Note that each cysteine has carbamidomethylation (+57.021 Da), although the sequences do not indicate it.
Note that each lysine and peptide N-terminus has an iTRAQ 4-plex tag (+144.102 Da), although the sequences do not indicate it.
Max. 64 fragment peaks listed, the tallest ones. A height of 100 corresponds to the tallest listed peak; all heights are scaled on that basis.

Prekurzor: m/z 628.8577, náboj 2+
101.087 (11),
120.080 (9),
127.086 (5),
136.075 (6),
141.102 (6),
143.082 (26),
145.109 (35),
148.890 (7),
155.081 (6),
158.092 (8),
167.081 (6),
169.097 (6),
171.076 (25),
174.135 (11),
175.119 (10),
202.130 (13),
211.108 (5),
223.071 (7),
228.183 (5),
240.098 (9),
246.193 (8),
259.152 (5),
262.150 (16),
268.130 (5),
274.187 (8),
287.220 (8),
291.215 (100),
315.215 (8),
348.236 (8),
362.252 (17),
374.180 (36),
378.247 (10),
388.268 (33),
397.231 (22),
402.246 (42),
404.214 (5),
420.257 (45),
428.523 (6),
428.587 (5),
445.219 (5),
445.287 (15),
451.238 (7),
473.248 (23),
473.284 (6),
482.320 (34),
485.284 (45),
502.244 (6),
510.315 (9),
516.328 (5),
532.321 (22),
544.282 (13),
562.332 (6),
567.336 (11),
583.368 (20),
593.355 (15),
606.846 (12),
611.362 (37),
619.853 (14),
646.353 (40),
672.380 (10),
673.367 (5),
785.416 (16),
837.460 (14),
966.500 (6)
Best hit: VH(ox)LTPEEK
Reliability: toss-up, 55%
Assigned peaks:
101.087 (11) (n/a),
120.080 (9) (n/a),
127.086 (5) (n/a),
136.075 (6) (n/a),
141.102 (6) (n/a),
143.082 (26) (n/a),
145.109 (35) (cleaved tag),
148.890 (7) (n/a),
155.081 (6) (n/a),
158.092 (8) (n/a),
167.081 (6) (n/a),
169.097 (6) (n/a),
171.076 (25) (n/a),
174.135 (11) (n/a),
175.119 (10) (n/a),
202.130 (13) (n/a),
211.108 (5) (n/a),
223.071 (7) (n/a),
228.183 (5) (n/a),
240.098 (9) (n/a),
246.193 (8) (n/a),
259.152 (5) (n/a),
262.150 (16) (n/a),
268.130 (5) (n/a),
274.187 (8) (y1-NH3),
287.220 (8) (n/a),
291.215 (100) (y1),
315.215 (8) (n/a),
348.236 (8) (n/a),
362.252 (17) (n/a),
374.180 (36) (n/a),
378.247 (10) (n/a),
388.268 (33) (n/a),
397.231 (22) (b2),
402.246 (42) (y2-H2O),
404.214 (5) (n/a),
420.257 (45) (y2),
428.523 (6) (n/a),
428.587 (5) (n/a),
445.219 (5) (n/a),
445.287 (15) (n/a),
451.238 (7) (n/a),
473.248 (23) (n/a),
473.284 (6) (n/a),
482.320 (34) (a3),
485.284 (45) (n/a),
502.244 (6) (n/a),
510.315 (9) (b3),
516.328 (5) (n/a),
532.321 (22) (n/a),
544.282 (13) (n/a),
562.332 (6) (n/a),
567.336 (11) (n/a),
583.368 (20) (a4),
593.355 (15) (b4-H2O),
606.846 (12) (n/a),
611.362 (37) (b4),
619.853 (14) (prec-H2O++),
646.353 (40) (y4),
672.380 (10) (n/a),
673.367 (5) (n/a),
785.416 (16) (n/a),
837.460 (14) (b6),
966.500 (6) (b7)

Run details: The sample was taken from Homo sapiens. Experimental condition: material: brain vessel tissue; groups in itraq mix: control and three intracranial aneurysm subgroups (pooled). The sample was digested using trypsin. Instrument: LTQ Orbitrap, HCD.